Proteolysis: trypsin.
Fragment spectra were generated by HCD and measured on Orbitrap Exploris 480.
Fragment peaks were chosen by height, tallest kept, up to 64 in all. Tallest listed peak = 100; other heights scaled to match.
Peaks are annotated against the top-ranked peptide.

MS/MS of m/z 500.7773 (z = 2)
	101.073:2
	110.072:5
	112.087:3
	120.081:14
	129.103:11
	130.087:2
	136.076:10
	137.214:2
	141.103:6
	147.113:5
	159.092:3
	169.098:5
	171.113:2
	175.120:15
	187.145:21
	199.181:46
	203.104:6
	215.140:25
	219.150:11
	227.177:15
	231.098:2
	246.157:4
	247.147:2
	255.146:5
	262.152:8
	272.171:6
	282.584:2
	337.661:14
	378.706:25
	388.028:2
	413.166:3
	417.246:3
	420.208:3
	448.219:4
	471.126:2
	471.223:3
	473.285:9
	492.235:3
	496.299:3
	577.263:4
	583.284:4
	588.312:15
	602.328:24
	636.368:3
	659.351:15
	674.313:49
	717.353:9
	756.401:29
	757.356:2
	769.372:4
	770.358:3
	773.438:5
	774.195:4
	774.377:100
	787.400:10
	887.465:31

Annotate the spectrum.
175.12 → y1 +R
417.25 → y3 +LE
602.33 → y5 +GQ
717.35 → y6 +D
774.38 → y7 +G
887.47 → y8 +L
227.18 → b2 +IL
757.36 → y7-NH3
199.18 → a2
101.07 → Imm-Q
112.09 → Imm-R-NH3

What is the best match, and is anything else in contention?
ILGDGQLER (99%)
Probable second peptide in the scan: FVPADGGLAR [z=2] - y2 246.16, b2 247.15, y5 473.29, y6 588.31, y7 659.35, y8 756.40